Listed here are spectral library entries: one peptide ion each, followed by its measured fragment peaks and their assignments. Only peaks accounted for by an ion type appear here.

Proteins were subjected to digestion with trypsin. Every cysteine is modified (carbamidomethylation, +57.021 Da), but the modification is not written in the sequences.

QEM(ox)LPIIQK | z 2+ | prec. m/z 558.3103
858.513 | 371 = y7+
823.432 | 667 = b7-H2O+
794.513 | 693 = y7-CH4SO+
711.473 | 1597 = y6+
710.352 | 1768 = b6-H2O+
598.392 | 7280 = y5+
549.303 | 2418 = precursor-H2O++
501.204 | 979 = b4-NH3+
500.219 | 1501 = b4-H2O+
452.284 | 363 = int. PIIQ
405.143 | 912 = b3+
388.255 | 2605 = y3+
388.117 | 10000 = b3-NH3+
324.228 | 961 = int. LPI
275.171 | 2367 = y2+
258.144 | 3557 = y2-NH3+
258.109 | 858 = b2+
257.160 | 2145 = y2-H2O+
242.150 | 948 = int. IQ
241.082 | 779 = b2-NH3+
240.098 | 891 = b2-H2O+
230.114 | 963 = a2+
211.144 | 1113 = int. LP
183.150 | 2108 = int. LP-CO
147.113 | 3823 = y1+
130.086 | 2705 = y1-NH3+
129.102 | 3838 = y1-H2O+
102.055 | 1783 = E immonium
101.071 | 1355 = a1+
86.097 | 5537 = L/I immonium
84.081 | 3035 = K-NH3 immonium
84.045 | 3845 = E-H2O immonium
Confidence in the match: 0.99

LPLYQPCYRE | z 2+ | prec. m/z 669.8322
1225.562 | 490 = y9+
1128.512 | 2482 = y8+
1015.431 | 4832 = y7+
852.367 | 3127 = y6+
835.340 | 620 = y6-NH3+
724.309 | 10000 = y5+
707.285 | 479 = y5-NH3+
627.251 | 469 = y4+
615.353 | 798 = b5+
613.287 | 2383 = y9++
502.266 | 1395 = int. PLYQ
374.207 | 2297 = int. PLY
324.228 | 1401 = b3+
292.130 | 770 = int. YQ
277.154 | 428 = int. LY
249.160 | 432 = int. LY-CO
211.144 | 5742 = b2+
183.149 | 6792 = a2+
136.076 | 1361 = Y immonium
Confidence in the match: 0.99

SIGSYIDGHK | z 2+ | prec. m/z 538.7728
876.422 | 1577 = y8+
858.410 | 258 = y8-H2O+
819.395 | 251 = y7+
732.367 | 398 = y6+
569.308 | 470 = y5+
456.221 | 492 = y4+
438.714 | 172 = y8++
438.212 | 112 = y4-H2O+
341.194 | 606 = y3+
284.172 | 288 = y2+
266.163 | 193 = y2-H2O+
258.145 | 349 = b3+
201.124 | 822 = b2+
195.088 | 257 = int. GH
173.129 | 10000 = a2+
147.113 | 242 = y1+
136.076 | 451 = Y immonium
130.086 | 193 = y1-NH3+
129.103 | 264 = y1-H2O+
110.072 | 537 = H immonium
86.097 | 1466 = L/I immonium
84.082 | 252 = K-NH3 immonium
Confidence in the match: 0.99